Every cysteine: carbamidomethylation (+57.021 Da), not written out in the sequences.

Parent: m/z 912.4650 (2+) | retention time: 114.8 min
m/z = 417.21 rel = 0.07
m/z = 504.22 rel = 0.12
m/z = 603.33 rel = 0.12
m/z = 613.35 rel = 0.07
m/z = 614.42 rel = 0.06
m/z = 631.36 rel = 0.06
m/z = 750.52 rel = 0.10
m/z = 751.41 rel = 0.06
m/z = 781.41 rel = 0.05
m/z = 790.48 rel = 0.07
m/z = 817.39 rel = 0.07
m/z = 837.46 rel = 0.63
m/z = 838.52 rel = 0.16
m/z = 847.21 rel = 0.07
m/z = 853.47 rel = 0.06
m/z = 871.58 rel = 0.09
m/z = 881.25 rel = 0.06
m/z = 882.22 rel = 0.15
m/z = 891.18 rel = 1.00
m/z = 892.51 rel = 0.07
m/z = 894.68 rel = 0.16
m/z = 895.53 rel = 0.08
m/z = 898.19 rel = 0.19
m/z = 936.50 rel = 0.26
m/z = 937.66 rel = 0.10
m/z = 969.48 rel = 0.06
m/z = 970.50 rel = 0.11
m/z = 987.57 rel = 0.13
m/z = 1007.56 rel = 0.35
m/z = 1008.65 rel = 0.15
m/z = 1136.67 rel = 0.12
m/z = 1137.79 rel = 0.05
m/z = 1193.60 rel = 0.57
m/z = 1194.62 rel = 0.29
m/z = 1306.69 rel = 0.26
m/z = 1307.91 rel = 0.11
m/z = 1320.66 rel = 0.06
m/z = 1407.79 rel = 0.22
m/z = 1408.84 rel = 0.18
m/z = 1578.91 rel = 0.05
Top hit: MNK[Carbamyl]TLGEAVSFVEEVK (80%) / [Carbamyl]-MNKTLGEAVSFVEEVK (10%)
Protein: Triosephosphate isomerase (tpiA, P27876)
Organism: Bacillus subtilis
Measured neutral mass: 1822.915 Da
Labelled peaks for the first candidate: 417.21 b3; 504.22 y4; 603.33 y5; 613.35 b5-H2O; 631.36 b5; 750.52 y6; 751.41 y6 iso1; 817.39 b7; 837.46 y7; 838.52 y7 iso1; 847.21 y15^2+; 936.50 y8; 937.66 y8 iso1; 969.48 b9-H2O; 970.50 b9-NH3; 987.57 b9; 1007.56 y9; 1008.65 y9 iso1; 1136.67 y10; 1137.79 y10 iso1; 1193.60 y11; 1194.62 y11 iso1; 1306.69 y12; 1320.66 b12; 1407.79 y13; 1408.84 y13 iso1; 1578.91 y14

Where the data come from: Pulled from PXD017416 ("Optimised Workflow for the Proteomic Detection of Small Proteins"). This sample is of Bacillus subtilis subsp. subtilis str. 168 origin. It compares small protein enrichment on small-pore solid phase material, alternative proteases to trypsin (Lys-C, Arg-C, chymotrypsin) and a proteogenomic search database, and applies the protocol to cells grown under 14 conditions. Experimental condition: strain: 168 trp+; material: cells; extract: Lys-C digest; method: LTQ Orbitrap Elite, CID. Digestion enzyme: trypsin. Fragment ions were generated by CID. Fragments were measured at unit resolution, so match them within 0.5 m/z.